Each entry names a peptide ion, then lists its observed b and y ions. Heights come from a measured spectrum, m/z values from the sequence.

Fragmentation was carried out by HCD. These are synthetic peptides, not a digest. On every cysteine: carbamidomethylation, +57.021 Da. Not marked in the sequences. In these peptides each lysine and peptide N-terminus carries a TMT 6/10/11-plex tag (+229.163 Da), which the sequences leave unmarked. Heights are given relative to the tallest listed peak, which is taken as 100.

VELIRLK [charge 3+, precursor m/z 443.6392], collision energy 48
323.23 <2%> = y3(2+)
329.24 <39%> = b1
376.28 <39%> = y1
379.78 <1%> = y4(2+)
420.78 <2%> = b5(2+)
436.32 <3%> = y5(2+)
458.28 <100%> = b2
489.36 <23%> = y2
500.84 <2%> = y6(2+)
571.37 <31%> = b3
684.45 <6%> = b4

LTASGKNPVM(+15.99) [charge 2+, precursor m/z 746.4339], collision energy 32
166.05 <9%> = y1
265.12 <1%> = y2
343.25 <31%> = b1
362.17 <10%> = y3
444.30 <15%> = b2
476.22 <2%> = y4
508.83 <15%> = b6(2+)
515.34 <13%> = b3
565.85 <78%> = b7(2+)
602.37 <10%> = b4
659.39 <5%> = b5
663.91 <100%> = b9(2+)
890.50 <3%> = y6
977.53 <6%> = y7
1016.65 <4%> = b6
1048.57 <5%> = y8
1130.69 <11%> = b7
1149.61 <9%> = y9

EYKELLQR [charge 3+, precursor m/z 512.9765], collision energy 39
175.12 <85%> = y1
303.18 <6%> = y2
359.21 <18%> = b1
416.26 <6%> = y3
440.27 <17%> = b3(2+)
504.79 <100%> = b4(2+)
508.33 <7%> = y6(2+)
522.28 <4%> = b2
529.35 <16%> = y4
561.33 <78%> = b5(2+)
589.86 <21%> = y7(2+)
617.88 <36%> = b6(2+)
658.39 <5%> = y5
681.91 <29%> = b7(2+)

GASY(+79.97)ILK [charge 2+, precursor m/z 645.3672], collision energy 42
287.19 <37%> = b1
358.23 <33%> = b2
376.28 <100%> = y1
445.26 <29%> = b3
489.36 <52%> = y2
602.44 <17%> = y3
688.29 <36%> = b4
801.37 <28%> = b5
845.47 <5%> = y4
914.46 <16%> = b6

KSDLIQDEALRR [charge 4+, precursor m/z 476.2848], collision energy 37
175.12 <31%> = y1
222.66 <2%> = y3(2+)
258.17 <30%> = y4(2+)
294.22 <3%> = b1(2+)
322.70 <75%> = y5(2+)
331.22 <2%> = y2
337.73 <3%> = b2(2+)
380.21 <2%> = y6(2+)
395.25 <100%> = b3(2+)
444.24 <4%> = y7(2+)
444.30 <3%> = y3
451.79 <55%> = b4(2+)
500.78 <4%> = y8(2+)
508.33 <34%> = b5(2+)
515.34 <4%> = y4
557.32 <19%> = y9(2+)
572.36 <11%> = b6(2+)
576.67 <12%> = b11(3+)
614.84 <2%> = y10(2+)
629.87 <57%> = b7(2+)
644.38 <4%> = y5
658.35 <4%> = y11(2+)
694.40 <9%> = b8(2+)
729.91 <3%> = b9(2+)
759.41 <4%> = y6
789.49 <2%> = b3
887.47 <3%> = y7
902.57 <3%> = b4
1015.66 <2%> = b5

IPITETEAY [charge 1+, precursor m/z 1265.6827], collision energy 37
182.08 <3%> = y1
253.12 <2%> = y2
343.25 <100%> = b1
440.31 <20%> = b2
553.39 <17%> = b3
654.44 <10%> = b4
783.48 <12%> = b5
884.53 <7%> = b6
923.44 <1%> = y8
1013.57 <8%> = b7
1084.61 <2%> = b8

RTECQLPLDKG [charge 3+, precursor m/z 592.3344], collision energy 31
308.68 <5%> = b3(2+)
379.73 <23%> = y5(2+)
388.70 <4%> = b4(2+)
433.30 <24%> = y2
436.28 <2%> = y6(2+)
452.73 <42%> = b5(2+)
509.27 <49%> = b6(2+)
548.32 <23%> = y3
557.80 <6%> = b7(2+)
614.34 <5%> = b8(2+)
616.36 <2%> = b3
661.41 <18%> = y4
671.85 <18%> = b9(2+)
758.46 <100%> = y5
776.39 <2%> = b4
871.55 <7%> = y6
904.45 <12%> = b5
1017.53 <18%> = b6
1159.63 <2%> = y8
1342.70 <2%> = b9

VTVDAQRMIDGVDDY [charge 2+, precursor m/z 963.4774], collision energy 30
182.08 <2%> = y1
329.24 <15%> = b1
412.14 <1%> = y3
430.29 <6%> = b2
500.29 <5%> = b7(2+)
529.35 <4%> = b3
565.81 <3%> = b8(2+)
622.36 <5%> = b9(2+)
644.38 <27%> = b4
679.87 <100%> = b10(2+)
708.38 <3%> = b11(2+)
757.91 <7%> = b12(2+)
815.43 <38%> = b13(2+)
843.48 <3%> = b6
872.94 <40%> = b14(2+)
1282.57 <7%> = y11
1397.60 <2%> = y12
1597.72 <2%> = y14

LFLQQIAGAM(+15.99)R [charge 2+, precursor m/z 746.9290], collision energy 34
175.12 <56%> = y1
343.25 <100%> = b1
450.21 <6%> = y4
490.32 <60%> = b2
521.25 <9%> = y5
603.41 <48%> = b3
731.47 <40%> = b4
859.52 <54%> = b5
890.45 <14%> = y8
972.61 <35%> = b6
1003.54 <17%> = y9
1043.65 <26%> = b7
1100.67 <15%> = b8
1150.60 <20%> = y10
1171.70 <19%> = b9